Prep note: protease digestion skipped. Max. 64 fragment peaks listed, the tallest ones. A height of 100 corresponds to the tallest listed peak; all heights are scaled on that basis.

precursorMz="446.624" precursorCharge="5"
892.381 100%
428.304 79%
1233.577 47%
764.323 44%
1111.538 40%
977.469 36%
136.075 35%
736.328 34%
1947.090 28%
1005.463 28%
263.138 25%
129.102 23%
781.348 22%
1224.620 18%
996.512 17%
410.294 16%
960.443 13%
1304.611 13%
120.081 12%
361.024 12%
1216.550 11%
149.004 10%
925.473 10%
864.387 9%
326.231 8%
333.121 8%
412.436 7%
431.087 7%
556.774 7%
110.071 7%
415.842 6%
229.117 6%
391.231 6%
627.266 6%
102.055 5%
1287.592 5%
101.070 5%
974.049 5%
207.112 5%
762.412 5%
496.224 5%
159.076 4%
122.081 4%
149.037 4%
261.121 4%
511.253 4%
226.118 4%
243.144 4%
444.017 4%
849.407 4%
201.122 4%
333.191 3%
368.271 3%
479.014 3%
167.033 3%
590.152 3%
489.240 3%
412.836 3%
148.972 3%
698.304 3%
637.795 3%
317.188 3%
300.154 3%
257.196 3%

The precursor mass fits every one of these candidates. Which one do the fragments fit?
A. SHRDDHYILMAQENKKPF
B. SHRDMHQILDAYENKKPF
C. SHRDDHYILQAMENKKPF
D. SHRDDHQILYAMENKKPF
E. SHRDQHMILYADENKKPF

Selected: B, SHRDMHQILDAYENKKPF. Totals of matched b and y ions: 5 for A, 15 for B, 5 for C, 5 for D and 9 for E.

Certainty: firm, 99%
Explained peaks: imm(Q) at 101.070, imm(E) at 102.055, imm(H) at 110.071, imm(F) at 120.081, imm(Y) at 136.075, internal LD-CO at 201.122, internal LD at 229.117, internal NK at 243.144, internal KK at 257.196, y2 at 263.138, internal LDA at 300.154, y5++ at 317.188, y3 at 391.231, b4 at 496.224, b5 at 627.266, a6 at 736.328, y6 at 762.412, b6 at 764.323, a7 at 864.387, b7 at 892.381, y7 at 925.473, a8 at 977.469, y8 at 996.512, b8 at 1005.463, y9 at 1111.538, b10-NH3 at 1216.550, y10 at 1224.620, b10 at 1233.577, b11-NH3 at 1287.592, b11 at 1304.611